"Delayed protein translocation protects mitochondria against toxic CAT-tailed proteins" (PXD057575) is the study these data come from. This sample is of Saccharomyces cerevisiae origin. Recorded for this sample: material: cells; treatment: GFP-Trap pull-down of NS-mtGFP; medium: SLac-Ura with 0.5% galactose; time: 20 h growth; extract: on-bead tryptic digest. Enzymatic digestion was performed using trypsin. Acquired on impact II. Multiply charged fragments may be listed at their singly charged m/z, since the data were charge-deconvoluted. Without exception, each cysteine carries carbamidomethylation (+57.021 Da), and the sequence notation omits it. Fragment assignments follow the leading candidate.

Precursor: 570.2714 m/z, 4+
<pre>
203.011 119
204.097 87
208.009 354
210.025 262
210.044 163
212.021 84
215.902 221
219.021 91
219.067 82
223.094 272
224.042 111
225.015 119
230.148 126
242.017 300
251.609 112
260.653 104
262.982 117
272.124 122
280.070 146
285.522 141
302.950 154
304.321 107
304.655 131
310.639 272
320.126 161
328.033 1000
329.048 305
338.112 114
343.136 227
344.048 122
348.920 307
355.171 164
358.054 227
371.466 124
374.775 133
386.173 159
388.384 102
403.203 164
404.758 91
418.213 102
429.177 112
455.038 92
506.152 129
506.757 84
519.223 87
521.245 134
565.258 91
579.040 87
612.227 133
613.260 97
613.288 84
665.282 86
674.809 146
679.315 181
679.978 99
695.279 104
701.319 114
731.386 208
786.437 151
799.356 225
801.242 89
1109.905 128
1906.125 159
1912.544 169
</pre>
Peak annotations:
y3 403.203
y6 731.386
b5 521.245
y3-17 386.173
y9-18^2+ 506.757
Sequence: ATPHNNTINGNNNNANTINNR - possible, 60%